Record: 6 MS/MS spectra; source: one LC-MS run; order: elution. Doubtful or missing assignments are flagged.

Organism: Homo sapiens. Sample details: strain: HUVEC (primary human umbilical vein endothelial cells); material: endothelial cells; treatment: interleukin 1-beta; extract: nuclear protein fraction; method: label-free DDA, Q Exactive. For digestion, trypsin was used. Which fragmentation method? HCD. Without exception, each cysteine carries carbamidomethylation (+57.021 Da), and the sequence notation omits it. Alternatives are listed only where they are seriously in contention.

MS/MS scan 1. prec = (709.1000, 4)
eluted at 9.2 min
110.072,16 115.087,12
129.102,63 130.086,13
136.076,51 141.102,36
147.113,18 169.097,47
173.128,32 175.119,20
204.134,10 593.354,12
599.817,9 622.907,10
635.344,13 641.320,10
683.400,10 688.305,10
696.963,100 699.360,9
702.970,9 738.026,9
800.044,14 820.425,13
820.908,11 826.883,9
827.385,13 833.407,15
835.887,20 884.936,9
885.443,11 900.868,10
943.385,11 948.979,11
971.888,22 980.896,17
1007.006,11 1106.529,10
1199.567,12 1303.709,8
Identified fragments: 169.097 -> b2; 141.102 -> a2; 175.119 -> y1; 800.044 -> y22^3; 820.425 -> y15^2; 635.344 -> y12^2; 1199.567 -> y22^2; 885.443 -> y16^2+i; 948.979 -> y17^2; 1106.529 -> y20^2; 884.936 -> y16^2; 699.360 -> y13^2; 738.026 -> y20^3; 599.817 -> y11^2
Rank 1: PAPAVGEAEDKENQQATSGPNQPSVRR
Certainty: 0.90

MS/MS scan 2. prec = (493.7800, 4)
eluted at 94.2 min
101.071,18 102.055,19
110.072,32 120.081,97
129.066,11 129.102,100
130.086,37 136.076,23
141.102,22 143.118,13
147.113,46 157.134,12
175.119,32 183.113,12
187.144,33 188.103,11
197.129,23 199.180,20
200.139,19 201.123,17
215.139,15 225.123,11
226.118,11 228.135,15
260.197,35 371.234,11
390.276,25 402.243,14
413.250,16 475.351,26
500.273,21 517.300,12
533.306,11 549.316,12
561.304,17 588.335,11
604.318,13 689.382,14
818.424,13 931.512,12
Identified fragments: 129.102 -> y1-H2O; 147.113 -> y1; 130.086 -> y1-NH3; 260.197 -> y2; 500.273 -> y4-NH3; 102.055 -> imm. E; 101.071 -> imm. Q; 689.382 -> y6; 818.424 -> y7; 931.512 -> y8; 517.300 -> y4; 588.335 -> y5; 188.103 -> a2
Rank 1: NTLN(+0.98)IDKLKIETAQELK
Certainty: 0.45
Other candidates: N(+0.98)TLNIDKLKIETAQELK, 0.40
Positional isomers that this scan does not fully resolve.

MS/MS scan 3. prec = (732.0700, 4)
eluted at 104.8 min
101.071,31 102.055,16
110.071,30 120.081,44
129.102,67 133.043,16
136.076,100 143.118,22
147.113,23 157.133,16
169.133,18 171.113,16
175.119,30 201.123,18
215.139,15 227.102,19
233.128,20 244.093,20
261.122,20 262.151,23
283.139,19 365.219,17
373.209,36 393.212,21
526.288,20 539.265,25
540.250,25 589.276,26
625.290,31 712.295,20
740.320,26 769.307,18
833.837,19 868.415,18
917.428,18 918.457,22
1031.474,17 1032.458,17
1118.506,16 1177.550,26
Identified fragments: 136.076 -> imm. Y; 120.081 -> imm. F; 101.071 -> a1; 625.290 -> y5; 175.119 -> y1; 740.320 -> y6; 540.250 -> b5-NH3; 539.265 -> b5-H2O; 262.151 -> y2; 143.118 -> int GL-CO; 393.212 -> b4-NH3; 283.139 -> int PGQ; 833.837 -> y14^2; 769.307 -> y13^2; 868.415 -> y7; 1031.474 -> y8; 171.113 -> int GL; 1118.506 -> y9; 102.055 -> imm. E; 133.043 -> imm. C(cam)
Rank 1: QPAIM(+15.99)PGQSYGLEDGSCSYKDFSESR
Certainty: 0.90

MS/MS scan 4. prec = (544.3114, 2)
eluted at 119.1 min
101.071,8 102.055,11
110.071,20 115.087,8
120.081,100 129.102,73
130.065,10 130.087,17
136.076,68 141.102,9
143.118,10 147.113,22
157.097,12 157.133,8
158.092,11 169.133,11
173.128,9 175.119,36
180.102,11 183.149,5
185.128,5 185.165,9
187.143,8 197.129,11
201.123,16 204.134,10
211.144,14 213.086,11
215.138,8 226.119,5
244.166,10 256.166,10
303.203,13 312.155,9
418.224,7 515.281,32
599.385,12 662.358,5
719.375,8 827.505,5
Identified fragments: 120.081 -> imm. F; 129.102 -> a2; 515.281 -> y5; 147.113 -> y1; 130.087 -> y1-NH3; 303.203 -> y3; 157.097 -> b2; 213.086 -> int PN(+0.98); 256.166 -> b3; 204.134 -> y2; 312.155 -> int PN(+0.98)V; 719.375 -> y7; 418.224 -> y4; 662.358 -> y6
Rank 1: VGVIGFPN(+0.98)VGK
Certainty: 0.99

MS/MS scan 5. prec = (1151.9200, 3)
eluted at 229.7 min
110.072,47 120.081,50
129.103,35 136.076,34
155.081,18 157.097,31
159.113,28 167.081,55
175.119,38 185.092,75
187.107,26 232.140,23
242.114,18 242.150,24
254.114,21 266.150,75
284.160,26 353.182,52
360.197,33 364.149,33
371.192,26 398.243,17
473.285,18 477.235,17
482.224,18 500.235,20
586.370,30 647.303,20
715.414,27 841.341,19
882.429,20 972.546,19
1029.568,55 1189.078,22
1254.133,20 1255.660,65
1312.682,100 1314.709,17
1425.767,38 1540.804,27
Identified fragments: 1312.682 -> y13; 266.150 -> b3-H2O; 185.092 -> int SP; 1255.660 -> y12; 167.081 -> int SP-H2O; 1029.568 -> y10; 353.182 -> b4-H2O; 120.081 -> imm. F; 110.072 -> imm. H; 1425.767 -> y14; 175.119 -> y1; 360.197 -> y3; 364.149 -> int SEF; 157.097 -> int SP-CO; 586.370 -> y5; 159.113 -> a2; 1540.804 -> y15; 715.414 -> y6; 187.107 -> b2; 371.192 -> b4; 284.160 -> b3; 242.150 -> int LQ; 232.140 -> y2; 1189.078 -> y22-NH3^2; 647.303 -> int PSVSEF; 1254.133 -> y23^2; 500.235 -> int PSVSE; 972.546 -> y9; 473.285 -> y4; 155.081 -> int GP; 477.235 -> int SEFL
Rank 1: VSPSVSEFLLQLDSCHLDLGPEGGTVELIQGR with an M+1 precursor
Certainty: 0.90

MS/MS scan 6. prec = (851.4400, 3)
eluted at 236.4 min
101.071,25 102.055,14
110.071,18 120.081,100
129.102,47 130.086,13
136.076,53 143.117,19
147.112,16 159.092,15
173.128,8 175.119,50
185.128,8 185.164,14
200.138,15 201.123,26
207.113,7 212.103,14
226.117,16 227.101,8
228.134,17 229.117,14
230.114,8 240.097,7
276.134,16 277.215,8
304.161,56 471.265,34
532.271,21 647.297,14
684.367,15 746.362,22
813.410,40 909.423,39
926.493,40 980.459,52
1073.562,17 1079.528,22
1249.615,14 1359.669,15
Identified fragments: 120.081 -> imm. F; 304.161 -> y2; 136.076 -> imm. Y; 980.459 -> y8; 175.119 -> y1; 926.493 -> b8; 813.410 -> b7; 909.423 -> y7; 201.123 -> int LD-CO; 101.071 -> imm. Q; 1079.528 -> y9; 746.362 -> y6; 532.271 -> y4; 143.117 -> a2; 1073.562 -> b9; 276.134 -> int FQ; 684.367 -> b6; 1359.669 -> b12; 102.055 -> imm. E; 212.103 -> int QT-H2O; 229.117 -> int LD; 647.297 -> y5; 230.114 -> int QT
Rank 1: VAERLDEIFQTGLVAYVDLDER with an M+1 precursor
Certainty: 0.90